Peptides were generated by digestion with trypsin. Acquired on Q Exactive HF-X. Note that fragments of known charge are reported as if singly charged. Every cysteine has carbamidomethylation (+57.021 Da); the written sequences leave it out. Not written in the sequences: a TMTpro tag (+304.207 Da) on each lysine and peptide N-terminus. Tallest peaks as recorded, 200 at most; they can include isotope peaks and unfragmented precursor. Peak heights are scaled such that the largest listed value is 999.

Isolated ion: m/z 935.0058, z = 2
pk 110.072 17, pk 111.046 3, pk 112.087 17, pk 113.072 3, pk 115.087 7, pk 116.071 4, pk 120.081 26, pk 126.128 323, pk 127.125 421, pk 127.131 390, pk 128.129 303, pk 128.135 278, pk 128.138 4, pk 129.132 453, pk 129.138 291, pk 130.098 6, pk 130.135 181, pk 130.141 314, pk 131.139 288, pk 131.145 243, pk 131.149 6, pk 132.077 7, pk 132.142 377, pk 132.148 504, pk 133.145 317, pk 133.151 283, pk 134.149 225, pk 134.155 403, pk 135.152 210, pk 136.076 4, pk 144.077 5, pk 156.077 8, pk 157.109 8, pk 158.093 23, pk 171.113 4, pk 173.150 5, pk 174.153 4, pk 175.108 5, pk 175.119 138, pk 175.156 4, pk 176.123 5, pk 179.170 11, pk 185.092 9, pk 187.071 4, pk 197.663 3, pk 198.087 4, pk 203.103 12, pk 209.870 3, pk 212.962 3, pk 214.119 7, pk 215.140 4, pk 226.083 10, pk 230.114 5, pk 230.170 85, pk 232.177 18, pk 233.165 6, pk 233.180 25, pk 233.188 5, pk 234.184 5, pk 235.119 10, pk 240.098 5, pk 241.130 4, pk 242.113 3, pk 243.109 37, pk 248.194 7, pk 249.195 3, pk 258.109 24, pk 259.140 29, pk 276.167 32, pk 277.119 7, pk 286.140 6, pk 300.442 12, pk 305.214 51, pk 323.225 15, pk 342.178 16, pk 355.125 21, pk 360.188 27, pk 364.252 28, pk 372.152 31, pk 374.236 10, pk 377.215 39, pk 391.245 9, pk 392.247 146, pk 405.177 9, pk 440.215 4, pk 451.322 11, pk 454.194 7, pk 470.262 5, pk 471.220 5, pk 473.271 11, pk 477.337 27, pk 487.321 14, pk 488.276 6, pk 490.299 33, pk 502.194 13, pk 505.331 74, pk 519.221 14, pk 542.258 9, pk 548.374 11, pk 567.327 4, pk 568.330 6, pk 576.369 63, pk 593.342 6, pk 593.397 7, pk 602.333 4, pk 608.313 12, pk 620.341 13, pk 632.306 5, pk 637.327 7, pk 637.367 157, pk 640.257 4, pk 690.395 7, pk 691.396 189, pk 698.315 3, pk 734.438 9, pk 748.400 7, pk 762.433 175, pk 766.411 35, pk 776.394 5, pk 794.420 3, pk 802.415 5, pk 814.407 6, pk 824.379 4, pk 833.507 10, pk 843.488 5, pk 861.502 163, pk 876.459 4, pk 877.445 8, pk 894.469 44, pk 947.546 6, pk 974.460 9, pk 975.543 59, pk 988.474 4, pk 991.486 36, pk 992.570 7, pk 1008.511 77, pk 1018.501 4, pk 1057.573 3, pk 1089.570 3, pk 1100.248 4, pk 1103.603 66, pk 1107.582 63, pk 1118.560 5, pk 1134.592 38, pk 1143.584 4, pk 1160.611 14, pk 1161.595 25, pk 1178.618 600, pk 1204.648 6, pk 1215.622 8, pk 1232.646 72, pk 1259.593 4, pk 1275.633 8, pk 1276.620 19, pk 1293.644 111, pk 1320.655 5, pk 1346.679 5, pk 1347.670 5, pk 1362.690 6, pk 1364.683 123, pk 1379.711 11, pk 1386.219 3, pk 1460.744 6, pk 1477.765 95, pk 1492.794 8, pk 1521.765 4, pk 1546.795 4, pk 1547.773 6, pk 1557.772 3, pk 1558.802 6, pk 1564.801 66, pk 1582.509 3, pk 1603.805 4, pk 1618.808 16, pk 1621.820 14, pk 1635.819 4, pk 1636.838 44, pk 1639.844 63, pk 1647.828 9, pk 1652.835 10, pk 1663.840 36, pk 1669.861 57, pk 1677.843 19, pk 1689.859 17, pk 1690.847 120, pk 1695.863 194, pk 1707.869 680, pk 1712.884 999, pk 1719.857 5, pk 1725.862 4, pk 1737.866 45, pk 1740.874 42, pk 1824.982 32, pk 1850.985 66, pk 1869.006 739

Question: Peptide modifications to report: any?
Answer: The answer is no.

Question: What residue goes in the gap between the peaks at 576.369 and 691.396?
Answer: The step is 115.027; aspartate (D) has residue mass 115.027 and matches it.

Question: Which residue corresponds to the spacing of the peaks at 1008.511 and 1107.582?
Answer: A residue mass of 99.068, that of valine (V), matches the observed gap of 99.071.

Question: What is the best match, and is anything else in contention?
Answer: SLADAVNQEFLTTR
Estimated confidence: 99%

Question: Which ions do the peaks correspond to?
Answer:
  112.087 R-NH3 immonium
  120.081 F immonium
  126.128 tag reporter
  127.125 tag reporter
  127.131 tag reporter
  128.129 tag reporter
  128.135 tag reporter
  128.138 tag reporter
  129.132 tag reporter
  129.138 tag reporter
  130.135 tag reporter
  130.141 tag reporter
  131.139 tag reporter
  131.145 tag reporter
  131.149 tag reporter
  132.142 tag reporter
  132.148 tag reporter
  133.145 tag reporter
  133.151 tag reporter
  134.149 tag reporter
  134.155 tag reporter
  135.152 tag reporter
  157.109 y1-H2O
  158.093 y1-NH3
  171.113 AV internal
  175.108 TT-CO internal
  175.119 y1
  176.123 y1 iso1
  185.092 TT-H2O internal
  187.071 AD internal
  203.103 TT internal
  214.119 VN internal
  215.140 LT internal
  230.114 QE-CO internal
  240.098 QE-H2O internal
  243.109 NQ internal
  258.109 QE internal
  259.140 y2-NH3
  276.167 y2
  277.119 EF internal
  286.140 DAV internal
  305.214 whole tag
  342.178 VNQ internal
  360.188 y3-NH3
  364.252 a1
  372.152 NQE internal
  377.215 y3
  392.247 b1
  405.177 QEF internal
  471.220 VNQE internal
  473.271 y4-NH3
  477.337 a2
  487.321 b2-H2O
  490.299 y4
  505.331 b2
  519.221 NQEF internal
  548.374 a3
  576.369 b3
  620.341 y5-NH3
  637.367 y5
  691.396 b4
  734.438 a5
  748.400 y6-H2O
  762.433 b5
  766.411 y6
  833.507 a6
  843.488 b6-H2O
  861.502 b6
  876.459 y7-H2O
  877.445 y7-NH3
  894.469 y7
  947.546 a7
  975.543 b7
  991.486 y8-NH3
  1008.511 y8
  1089.570 y9-H2O
  1103.603 b8
  1107.582 y9
  1160.611 y10-H2O
  1161.595 y10-NH3
  1178.618 y10
  1204.648 a9
  1215.622 b9-NH3
  1232.646 b9
  1275.633 y11-H2O
  1276.620 y11-NH3
  1293.644 y11
  1346.679 y12-H2O
  1362.690 b10-NH3
  1364.683 y12
  1379.711 b10
  1460.744 y13-NH3
  1477.765 y13
  1492.794 b11
  1869.006 prec

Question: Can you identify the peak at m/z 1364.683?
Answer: The peak at m/z 1364.683 belongs to y12, i.e. the last 12 residues (ADAVNQEFLTTR), charge 1+.

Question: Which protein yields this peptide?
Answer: Desmin (DES, P17661), residues 92 to 105.